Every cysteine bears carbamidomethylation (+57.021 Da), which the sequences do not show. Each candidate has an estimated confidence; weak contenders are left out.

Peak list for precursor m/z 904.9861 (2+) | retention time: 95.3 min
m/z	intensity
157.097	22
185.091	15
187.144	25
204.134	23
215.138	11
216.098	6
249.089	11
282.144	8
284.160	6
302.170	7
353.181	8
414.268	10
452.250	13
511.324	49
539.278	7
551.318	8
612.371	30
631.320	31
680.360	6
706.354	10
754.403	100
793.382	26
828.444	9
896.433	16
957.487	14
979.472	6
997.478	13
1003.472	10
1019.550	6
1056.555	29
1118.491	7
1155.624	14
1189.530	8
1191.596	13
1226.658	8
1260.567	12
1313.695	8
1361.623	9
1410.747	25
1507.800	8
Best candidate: TISPPSAVVETDTPPIGK 0.99
Modifications: none
Monoisotopic mass: 1807.9567 Da
Backbone bonds with an ion: 13 of 17
Protein match: Protein cordon-bleu (Cobl, Q5NBX1)
Location: 824-841
Order not shown by the fragments: T1-I2, T11-D12, P15-I16, G17-K18
Peak identities: 157.097 int. SP-CO, 185.091 int. SP, 187.144 a2, 204.134 y2, 215.138 b2, 282.144 int. SPP, 284.160 b3-H2O, 302.170 b3, 353.181 int. PPSA, 414.268 y4, 452.250 int. PPSAV, 511.324 y5, 551.318 int. PPSAVV, 612.371 y6, 754.403 y15++, 828.444 y8, 957.487 y9, 1056.555 y10, 1155.624 y11, 1226.658 y12, 1313.695 y13, 1410.747 y14, 1507.800 y15

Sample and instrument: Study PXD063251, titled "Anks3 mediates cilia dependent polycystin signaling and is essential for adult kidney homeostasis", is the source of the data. Sample organism: Mus musculus. Sample conditions: strain: Pkd1 flox/flox; Pax8rtTA; TetOCre; material: primary kidney cell culture; extract: anti-Anks3 immunoprecipitate, 75 kDa gel band. Proteins were subjected to digestion with trypsin. Instrument = Q Exactive Plus.